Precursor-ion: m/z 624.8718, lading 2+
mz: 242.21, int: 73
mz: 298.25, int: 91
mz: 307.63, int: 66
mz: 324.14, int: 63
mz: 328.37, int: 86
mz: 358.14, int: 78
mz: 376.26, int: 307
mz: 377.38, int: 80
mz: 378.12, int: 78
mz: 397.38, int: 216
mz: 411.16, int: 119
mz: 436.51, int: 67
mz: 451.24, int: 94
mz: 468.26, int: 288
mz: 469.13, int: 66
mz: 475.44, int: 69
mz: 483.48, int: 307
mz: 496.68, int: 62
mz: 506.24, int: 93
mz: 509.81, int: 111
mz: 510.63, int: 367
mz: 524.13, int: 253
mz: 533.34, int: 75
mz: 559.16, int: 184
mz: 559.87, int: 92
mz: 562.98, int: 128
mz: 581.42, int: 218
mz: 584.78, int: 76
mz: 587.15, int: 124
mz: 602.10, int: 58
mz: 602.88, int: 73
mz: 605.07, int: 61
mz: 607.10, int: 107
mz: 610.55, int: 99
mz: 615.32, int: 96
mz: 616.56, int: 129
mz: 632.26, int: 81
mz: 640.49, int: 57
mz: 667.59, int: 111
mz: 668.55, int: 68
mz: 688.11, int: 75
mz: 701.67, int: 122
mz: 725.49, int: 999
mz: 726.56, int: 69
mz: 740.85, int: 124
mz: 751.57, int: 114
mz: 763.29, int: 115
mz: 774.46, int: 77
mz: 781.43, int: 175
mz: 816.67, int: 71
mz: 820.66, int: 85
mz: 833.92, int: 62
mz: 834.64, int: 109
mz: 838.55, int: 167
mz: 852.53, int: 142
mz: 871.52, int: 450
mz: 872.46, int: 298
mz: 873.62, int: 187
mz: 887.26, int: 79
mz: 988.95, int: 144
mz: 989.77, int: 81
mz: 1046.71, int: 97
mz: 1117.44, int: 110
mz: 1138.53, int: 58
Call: SPILLGSLAHQI, probability 99%
Calculated monoisotopic mass: 1247.7238 Da
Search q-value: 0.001
From protein: 3-hydroxyisobutyrate dehydrogenase, mitochondrial (HIBADH, P31937)
Residues: 298-309
Species: Homo sapiens
Peptide ends: one end was not made by the enzyme
Residues whose order the peaks leave open: S1-I3, G6-L8, H10-I12
Annotation:
| m/z | ion |
|---|---|
| 242.21 | y2-H2O |
| 298.25 | b3 |
| 397.38 | y3 |
| 411.16 | b4 |
| 451.24 | y4-NH3 |
| 468.26 | y4 |
| 469.13 | y4 isotope |
| 506.24 | b5-H2O |
| 524.13 | b5 or y10-H2O++ |
| 581.42 | y5 or b6 |
| 640.49 | a7 |
| 725.49 | y7 |
| 726.56 | y7 isotope |
| 781.43 | b8 |
| 834.64 | b9-H2O |
| 838.55 | y8 |
| 852.53 | b9 |
| 1046.71 | y10-H2O |

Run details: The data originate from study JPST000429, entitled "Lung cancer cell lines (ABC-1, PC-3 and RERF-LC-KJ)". The sample under study is from Homo sapiens. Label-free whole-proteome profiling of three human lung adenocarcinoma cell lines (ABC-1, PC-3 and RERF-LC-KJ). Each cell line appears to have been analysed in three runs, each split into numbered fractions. Peptides were produced with trypsin as the protease. Acquisition details: instrument LTQ Orbitrap, fragmentation CID. Fragment masses are of low resolution, good to about 0.5 m/z.